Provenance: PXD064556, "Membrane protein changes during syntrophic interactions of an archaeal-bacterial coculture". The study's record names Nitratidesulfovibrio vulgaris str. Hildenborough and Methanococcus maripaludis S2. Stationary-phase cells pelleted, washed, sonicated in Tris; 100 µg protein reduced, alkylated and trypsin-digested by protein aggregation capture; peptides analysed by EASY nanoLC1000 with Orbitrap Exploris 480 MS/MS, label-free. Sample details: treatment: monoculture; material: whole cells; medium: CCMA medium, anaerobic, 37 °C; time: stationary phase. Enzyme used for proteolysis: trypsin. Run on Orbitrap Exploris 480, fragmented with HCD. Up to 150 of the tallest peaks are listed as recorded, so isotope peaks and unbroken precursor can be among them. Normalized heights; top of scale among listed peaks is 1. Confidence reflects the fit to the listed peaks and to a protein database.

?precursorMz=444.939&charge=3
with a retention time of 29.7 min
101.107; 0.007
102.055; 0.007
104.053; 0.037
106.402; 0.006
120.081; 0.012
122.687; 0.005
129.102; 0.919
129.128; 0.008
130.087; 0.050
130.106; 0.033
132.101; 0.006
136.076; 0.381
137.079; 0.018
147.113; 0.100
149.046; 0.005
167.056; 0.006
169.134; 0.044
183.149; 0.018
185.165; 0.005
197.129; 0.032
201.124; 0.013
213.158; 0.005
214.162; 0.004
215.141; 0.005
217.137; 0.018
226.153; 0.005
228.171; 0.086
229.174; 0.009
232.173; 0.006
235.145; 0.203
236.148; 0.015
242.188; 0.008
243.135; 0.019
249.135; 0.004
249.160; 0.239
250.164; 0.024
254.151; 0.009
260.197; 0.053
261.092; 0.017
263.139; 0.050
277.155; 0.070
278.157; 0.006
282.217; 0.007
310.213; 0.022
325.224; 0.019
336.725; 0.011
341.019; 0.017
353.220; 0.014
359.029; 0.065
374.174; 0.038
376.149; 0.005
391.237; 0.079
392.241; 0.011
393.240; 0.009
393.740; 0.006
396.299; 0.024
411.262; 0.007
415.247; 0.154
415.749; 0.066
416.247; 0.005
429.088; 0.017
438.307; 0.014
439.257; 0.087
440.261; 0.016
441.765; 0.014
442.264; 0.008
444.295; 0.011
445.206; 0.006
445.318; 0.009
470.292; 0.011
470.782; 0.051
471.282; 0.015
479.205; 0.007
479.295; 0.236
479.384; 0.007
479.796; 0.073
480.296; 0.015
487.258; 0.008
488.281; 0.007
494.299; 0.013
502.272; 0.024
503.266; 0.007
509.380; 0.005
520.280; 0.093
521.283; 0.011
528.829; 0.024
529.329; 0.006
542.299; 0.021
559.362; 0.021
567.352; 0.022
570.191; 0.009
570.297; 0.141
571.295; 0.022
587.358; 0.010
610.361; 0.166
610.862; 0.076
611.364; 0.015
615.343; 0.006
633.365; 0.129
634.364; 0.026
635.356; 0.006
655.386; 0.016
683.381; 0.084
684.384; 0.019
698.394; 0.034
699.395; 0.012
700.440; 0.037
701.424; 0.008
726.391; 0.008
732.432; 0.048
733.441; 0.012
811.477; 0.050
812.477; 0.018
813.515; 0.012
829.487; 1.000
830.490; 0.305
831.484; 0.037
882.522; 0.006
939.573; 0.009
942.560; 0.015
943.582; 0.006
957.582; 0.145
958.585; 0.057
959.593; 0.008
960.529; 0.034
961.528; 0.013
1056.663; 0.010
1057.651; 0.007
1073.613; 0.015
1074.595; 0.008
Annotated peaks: 147.11 y1, 260.20 y2, 391.24 y3, 520.28 y4, 633.37 y5, 732.43 y6, 829.49 y7, 415.25 y7^2, 957.58 y8, 479.30 y8^2, 528.83 y9^2, 610.36 y10^2, 277.16 b2, 700.44 b6, 942.56 b8, 1073.61 b9, 129.10 y1-H2O, 130.09 y1-NH3, 242.19 y2-H2O, 502.27 y4-H2O, 811.48 y7-H2O, 939.57 y8-H2O, 470.29 y8-H2O^2, 470.78 y8-NH3^2, 249.16 a2, 169.13 internal PV-CO, 185.17 internal VL-CO, 197.13 internal PV, 213.16 internal VL, 215.14 internal LE-CO, 226.15 internal KP, 228.17 internal VK, 235.15 internal YV-CO, 243.14 internal LE, 261.09 internal EM, 263.14 internal YV, 310.21 internal PVL, 325.22 internal VKP, 374.17 internal LEM, 438.31 internal KPVL, 439.26 internal PVLE, 487.26 internal LEMI, 570.30 internal PVLEM, 683.38 internal PVLEMI, 101.11 immonium K, 102.06 immonium E, 104.05 immonium M, 136.08 immonium Y, 130.11 y1-H2O 13C, 137.08 immonium Y 13C, 229.17 internal VK 13C, 236.15 internal YV-CO 13C, 250.16 a2 13C, 278.16 b2 13C, 392.24 y3 13C, 415.75 y7^2 13C, 416.25 y7^2 13C2, 440.26 internal PVLE 13C, 471.28 y8-NH3^2 13C, 479.80 y8^2 13C, 480.30 y8^2 13C2, 521.28 y4 13C, 529.33 y9^2 13C, 571.30 internal PVLEM 13C, 610.86 y10^2 13C, 611.36 y10^2 13C2, 634.36 y5 13C, 684.38 internal PVLEMI 13C, 733.44 y6 13C, 812.48 y7-H2O 13C, 830.49 y7 13C, 958.59 y8 13C, 959.59 y8 13C2
Interpretation: IYVKPVLEMIK
Certainty: 0.99
Alternatives: none close
Bond coverage: 10 of 10
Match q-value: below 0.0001
From protein: Phosphoribosylformylglycinamidine cyclo-ligase (purM, Q6LXU3)
Species: Methanococcus maripaludis
Neutral mass: 1331.795 Da
Order not shown by the fragments: none